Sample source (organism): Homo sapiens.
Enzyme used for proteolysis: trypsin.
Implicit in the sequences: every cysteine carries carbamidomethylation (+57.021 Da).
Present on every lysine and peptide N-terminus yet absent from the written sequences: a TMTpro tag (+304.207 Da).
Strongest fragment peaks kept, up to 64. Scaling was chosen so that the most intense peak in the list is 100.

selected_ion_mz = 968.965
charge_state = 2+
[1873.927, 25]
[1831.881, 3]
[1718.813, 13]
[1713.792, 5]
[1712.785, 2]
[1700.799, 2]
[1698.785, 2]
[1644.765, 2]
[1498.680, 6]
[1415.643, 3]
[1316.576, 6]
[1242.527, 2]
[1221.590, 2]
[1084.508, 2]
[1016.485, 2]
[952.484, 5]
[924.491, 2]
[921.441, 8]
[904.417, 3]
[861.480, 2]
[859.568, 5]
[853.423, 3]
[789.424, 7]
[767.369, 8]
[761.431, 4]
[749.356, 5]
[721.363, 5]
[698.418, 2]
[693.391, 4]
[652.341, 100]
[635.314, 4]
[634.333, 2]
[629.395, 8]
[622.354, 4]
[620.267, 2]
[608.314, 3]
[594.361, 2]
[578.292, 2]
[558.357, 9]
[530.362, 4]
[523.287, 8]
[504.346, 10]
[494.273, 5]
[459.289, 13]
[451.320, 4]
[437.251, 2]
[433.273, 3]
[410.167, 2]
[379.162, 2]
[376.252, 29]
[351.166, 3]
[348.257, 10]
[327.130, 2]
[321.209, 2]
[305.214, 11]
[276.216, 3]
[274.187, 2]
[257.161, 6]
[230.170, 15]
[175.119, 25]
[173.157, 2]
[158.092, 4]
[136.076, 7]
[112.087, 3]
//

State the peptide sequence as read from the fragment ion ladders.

The precursor at m/z 968.965 with charge 2+ has a neutral mass of 1935.915 Da.

Reading from the C-terminal end, the y series starts at water plus a proton (19.018):
y1 175.119: +156.101 = R
y2 274.187: +99.068 = V
y3 437.251: +163.064 = Y
y4 494.273: +57.022 = G
y6 652.341: +158.068 = possibly A + S, or G + T
y7 767.369: +115.028 = possibly D
y9 921.441: +154.072 = possibly G + P
y10 1084.508: +163.067 = Y
From the last y ion up to MH+: 852.41 = a stretch that the mass alone does not identify

From the N-terminus, the b series, with one proton (1.007) as its origin:
b1 376.252: +375.245 = A with the terminal +304.21
b2 523.287: +147.035 = M(+15.99)
b3 622.354: +99.067 = V
b4 693.391: +71.037 = A
b5 853.423: +160.032 = C(+57.02)
b6 1016.485: +163.062 = Y

Sequence with mass gaps: AM[+15.9949]VACY[154.072 Da][115.028 Da][158.068 Da]GYVR.

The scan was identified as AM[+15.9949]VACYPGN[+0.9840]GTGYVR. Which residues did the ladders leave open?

154.072 = PG (calculated 154.074)
115.028 = N[+0.9840] (calculated 115.027)
158.068 = GT (calculated 158.069)
Whole peptide: calculated 1935.914 Da, measured 1935.915.

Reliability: high, 99%
Ion assignments: y1 = 175.119 | y2 = 274.187 | y3 = 437.251 | y4 = 494.273 | y6 = 652.341 | y7 = 767.369 | y9 = 921.441 | y10 = 1084.508 | b1 = 376.252 | b2 = 523.287 | b3 = 622.354 | b4 = 693.391 | b5 = 853.423 | b6 = 1016.485 | y1-NH3 = 158.092 | y2-NH3 = 257.161 | y5-NH3 = 578.292 | y6-H2O = 634.333 | y6-NH3 = 635.314 | y7-H2O = 749.356 | y9-NH3 = 904.417 | b2-CH4SO = 459.289 | b3-CH4SO = 558.357 | b4-CH4SO = 629.395 | b5-CH4SO = 789.424 | b6-CH4SO = 952.484 | b9-CH4SO = 1221.590 | a1 = 348.257 | a3 = 594.361 | int(PGN[+0.9840]G) = 327.130 | int(GTGY) = 379.162 | imm R-NH3 = 112.087 | imm Y = 136.076 | intact tag = 305.214